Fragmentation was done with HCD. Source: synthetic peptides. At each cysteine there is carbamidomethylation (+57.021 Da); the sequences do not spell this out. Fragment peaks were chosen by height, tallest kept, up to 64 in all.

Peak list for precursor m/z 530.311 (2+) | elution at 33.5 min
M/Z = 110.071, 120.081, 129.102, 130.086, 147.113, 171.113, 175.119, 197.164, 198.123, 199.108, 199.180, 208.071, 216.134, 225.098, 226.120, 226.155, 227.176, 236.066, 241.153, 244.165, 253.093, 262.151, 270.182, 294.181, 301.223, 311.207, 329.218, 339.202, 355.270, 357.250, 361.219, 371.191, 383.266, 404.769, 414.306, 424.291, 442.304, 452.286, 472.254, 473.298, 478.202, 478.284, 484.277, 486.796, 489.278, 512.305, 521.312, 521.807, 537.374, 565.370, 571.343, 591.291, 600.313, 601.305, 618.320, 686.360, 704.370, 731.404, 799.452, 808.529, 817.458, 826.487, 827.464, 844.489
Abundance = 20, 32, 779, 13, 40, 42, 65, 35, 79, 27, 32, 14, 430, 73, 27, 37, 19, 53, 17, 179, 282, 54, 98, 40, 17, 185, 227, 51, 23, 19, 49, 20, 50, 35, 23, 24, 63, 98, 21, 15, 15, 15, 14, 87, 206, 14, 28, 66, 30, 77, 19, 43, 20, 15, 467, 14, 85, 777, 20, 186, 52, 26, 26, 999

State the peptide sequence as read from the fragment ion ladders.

Precursor record: m/z 530.311 | charge 2+ | neutral mass 1058.607 Da.

y ladder (C-terminus first), start = water + proton (19.018):
y1 175.119: +156.101 = R
y2 262.151: +87.032 = S
y3 361.219: +99.068 = V
y4 489.278: +128.059 = Q
y5 618.320: +129.042 = E
y6 731.404: +113.084 = L/I
y7 844.489: +113.085 = L/I
MH+ minus the last y ion: 215.13 = possibly K + S (order not shown)

b series (read from the N-terminus; start 1.007, a proton):
b2 216.134: +215.127 = possibly K + S (order not shown)
b3 329.218: +113.084 = L/I
b4 442.304: +113.086 = L/I
b5 571.343: +129.039 = E

These steps get as far as <gap 215.127>LLEQVSR, leaving the gaps open. Any L could be I.

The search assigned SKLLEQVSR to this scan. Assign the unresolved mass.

The gap of 215.127 is SK, calculated 215.127.
Whole peptide: calculated 1058.608 Da, measured 1058.607.

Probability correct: 99%
What each peak is:
y1	175.12
y2	262.15
y3	361.22
y4	489.28
y5	618.32
y6	731.40
y7	844.49
y8 2+	486.80
b2	216.13
b3	329.22
b4	442.30
b5	571.34
y4-NH3	472.25
y5-H2O	600.31
y7-NH3	827.46
y8-NH3 2+	478.28
b2-H2O	198.12
b2-NH3	199.11
b3-H2O	311.21
b4-H2O	424.29
a3	301.22
a4	414.31
int LL-CO	199.18
int LL	227.18
int KLL	355.27
int LEQ	371.19
int LLEQ	484.28